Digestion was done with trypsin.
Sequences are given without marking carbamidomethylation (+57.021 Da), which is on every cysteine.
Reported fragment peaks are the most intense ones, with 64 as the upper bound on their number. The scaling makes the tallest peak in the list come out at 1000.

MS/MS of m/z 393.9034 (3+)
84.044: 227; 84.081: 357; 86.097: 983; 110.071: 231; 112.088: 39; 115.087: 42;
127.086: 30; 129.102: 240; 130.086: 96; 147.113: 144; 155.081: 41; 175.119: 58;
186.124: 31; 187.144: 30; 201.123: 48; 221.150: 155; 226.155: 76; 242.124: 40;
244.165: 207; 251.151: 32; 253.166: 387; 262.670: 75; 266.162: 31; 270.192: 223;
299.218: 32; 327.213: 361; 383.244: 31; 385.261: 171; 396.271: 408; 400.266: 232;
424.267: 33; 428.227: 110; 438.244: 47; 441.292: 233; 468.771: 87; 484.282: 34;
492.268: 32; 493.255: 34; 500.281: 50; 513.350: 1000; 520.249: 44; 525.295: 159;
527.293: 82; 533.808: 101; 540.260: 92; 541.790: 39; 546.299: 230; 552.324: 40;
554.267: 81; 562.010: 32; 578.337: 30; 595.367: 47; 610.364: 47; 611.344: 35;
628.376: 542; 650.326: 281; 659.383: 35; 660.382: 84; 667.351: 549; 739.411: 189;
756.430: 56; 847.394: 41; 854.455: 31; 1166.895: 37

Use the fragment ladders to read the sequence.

Taking the precursor at m/z 393.9034 with its charge of 3+, we get a neutral mass of 1178.688 Da.

The y series goes from the C-terminus, and its starting value is water plus a proton (19.018):
y1 147.113: +128.095 = K
y2 244.165: +97.052 = P
y3 400.266: +156.101 = R
y4 513.350: +113.084 = L/I
y5 628.376: +115.026 = D
y6 756.430: +128.054 = Q
Subtracting the last y ion from MH+: 423.27 = residues not identified by this step

With a proton (1.007) as the starting point, the b ladder from the N-terminus reads:
b2 270.192: +269.185 = a gap, perhaps L/I + R
b3 327.213: +57.021 = G
b4 424.267: +97.054 = P
b5 552.324: +128.057 = Q
b6 667.351: +115.027 = D

Reading, N- to C-terminus: <269.185>GPQDLRPK (unresolved stretches are given as masses). Any L could be I.

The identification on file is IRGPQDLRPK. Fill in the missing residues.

269.185 = IR (calculated 269.185)
The peptide's calculated mass is 1178.688 Da.

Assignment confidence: 0.99
Assigned peaks:
| m/z | ion |
|---|---|
| 513.350 | y(4) |
| 86.097 | Imm-L/I |
| 667.351 | b(6) |
| 628.376 | y(5) |
| 396.271 | a(4) |
| 253.166 | b(2)-NH3 |
| 327.213 | b(3) |
| 84.081 | Imm-K-NH3 |
| 650.326 | b(6)-NH3 |
| 129.102 | y(1)-H2O |
| 400.266 | y(3) |
| 84.044 | Imm-Q-NH3 |
| 270.192 | b(2) |
| 244.165 | y(2) |
| 739.411 | y(6)-NH3 |
| 525.295 | y(9)-NH3(2+) |
| 147.113 | y(1) |
| 533.808 | y(9)(2+) |
| 130.086 | y(1)-NH3 |
| 468.771 | b(8)(2+) |
| 226.155 | y(2)-H2O |
| 756.430 | y(6) |
| 610.364 | y(5)-H2O |
| 155.081 | internal GP |
| 552.324 | b(5) |
| 112.088 | Imm-R-NH3 |
| 611.344 | y(5)-NH3 |
| 424.267 | b(4) |
| 299.218 | a(3) |
| 127.086 | b(2)-NH3(2+) |